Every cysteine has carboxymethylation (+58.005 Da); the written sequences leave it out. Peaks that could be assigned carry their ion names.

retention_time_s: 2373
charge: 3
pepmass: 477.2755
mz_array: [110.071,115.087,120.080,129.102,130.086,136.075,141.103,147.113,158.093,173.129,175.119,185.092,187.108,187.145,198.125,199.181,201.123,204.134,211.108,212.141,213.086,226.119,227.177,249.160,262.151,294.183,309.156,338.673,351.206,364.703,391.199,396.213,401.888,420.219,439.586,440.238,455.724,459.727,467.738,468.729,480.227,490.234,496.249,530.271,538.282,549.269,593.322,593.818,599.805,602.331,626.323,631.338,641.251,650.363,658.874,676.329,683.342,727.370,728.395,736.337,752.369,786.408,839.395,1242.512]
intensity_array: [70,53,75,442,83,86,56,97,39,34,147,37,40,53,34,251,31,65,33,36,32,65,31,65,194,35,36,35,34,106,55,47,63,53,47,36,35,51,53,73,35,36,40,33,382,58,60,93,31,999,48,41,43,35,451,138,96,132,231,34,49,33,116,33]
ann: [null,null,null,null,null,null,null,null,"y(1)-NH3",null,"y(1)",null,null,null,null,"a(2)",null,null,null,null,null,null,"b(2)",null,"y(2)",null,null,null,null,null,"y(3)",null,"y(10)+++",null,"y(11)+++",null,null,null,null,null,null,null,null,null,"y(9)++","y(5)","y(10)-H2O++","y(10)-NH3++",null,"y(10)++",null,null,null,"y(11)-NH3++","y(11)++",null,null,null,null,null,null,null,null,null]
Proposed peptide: LLKLREQGTESR
Est. probability: 99%
Other candidates: none in contention
Modifications: none; Theoretical neutral mass: 1428.8049 Da; Mass error: -0.1 ppm; Bonds covered: 7 of 11; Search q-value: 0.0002; Residues whose order the peaks leave open: L4-Q7, G8-T9

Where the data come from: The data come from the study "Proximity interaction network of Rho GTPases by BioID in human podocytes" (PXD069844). The analysed material came from Homo sapiens. The sample: material: immortalized podocytes, streptavidin pulldown; treatment: BioID bait Rac1; genotype: nucleotide-free mutant. For digestion, trypsin was used. Note that the instrument was Orbitrap Fusion.